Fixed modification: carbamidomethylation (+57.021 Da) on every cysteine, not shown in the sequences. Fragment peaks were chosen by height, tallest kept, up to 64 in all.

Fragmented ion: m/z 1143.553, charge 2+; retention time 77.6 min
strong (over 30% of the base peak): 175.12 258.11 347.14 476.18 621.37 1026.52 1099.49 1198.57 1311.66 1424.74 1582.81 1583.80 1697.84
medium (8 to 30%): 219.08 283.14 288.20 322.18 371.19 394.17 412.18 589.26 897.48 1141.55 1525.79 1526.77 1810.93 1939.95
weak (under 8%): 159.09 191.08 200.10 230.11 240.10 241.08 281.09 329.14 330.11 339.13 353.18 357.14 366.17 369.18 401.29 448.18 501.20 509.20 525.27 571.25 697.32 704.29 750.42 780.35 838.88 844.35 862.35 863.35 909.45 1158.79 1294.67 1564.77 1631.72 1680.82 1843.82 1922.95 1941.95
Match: M(+15.99)AQEIDGTILGDEFEGYILR
Estimated confidence: 99%
PTMs: oxidation on M1
Molecular formula: C100H156N24O35S
Calculated monoisotopic mass: 2285.0886 Da
Protein's organism: Phaeodactylum tricornutum
Measured neutral mass: 2285.091 Da
Explained peaks: {"y1": 175.12, "a2": 191.08, "int AQ": 200.10, "b2": 219.08, "int QE-CO": 230.11, "int QE-H2O": 240.10, "int QE": 258.11, "b3-CH4SO": 283.14, "y2": 288.20, "int AQE": 329.14, "b3-NH3": 330.11, "b3": 347.14, "int QEI-H2O": 353.18, "int QEI": 371.19, "y3": 401.29, "b4-CH4SO": 412.18, "a4": 448.18, "b4": 476.18, "b5-CH4SO": 525.27, "b5-H2O": 571.25, "b5": 589.26, "y5": 621.37, "b6": 704.29, "y6": 750.42, "b8-H2O": 844.35, "b8": 862.35, "y7": 897.48, "y8": 1026.52, "y9": 1141.55, "y10": 1198.57, "y11": 1311.66, "y12": 1424.74, "y13": 1525.79, "y14": 1582.81, "y14 M+1": 1583.80, "y15-NH3": 1680.82, "y15": 1697.84, "y16": 1810.93, "y17-NH3": 1922.95, "y17": 1939.95}

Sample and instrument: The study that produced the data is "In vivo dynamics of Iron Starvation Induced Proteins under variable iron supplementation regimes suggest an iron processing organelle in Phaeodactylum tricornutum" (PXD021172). The sample was sourced from Phaeodactylum tricornutum. Recorded for this sample: material: cells. The proteins had been digested by trypsin. Instrument | Q Exactive Plus.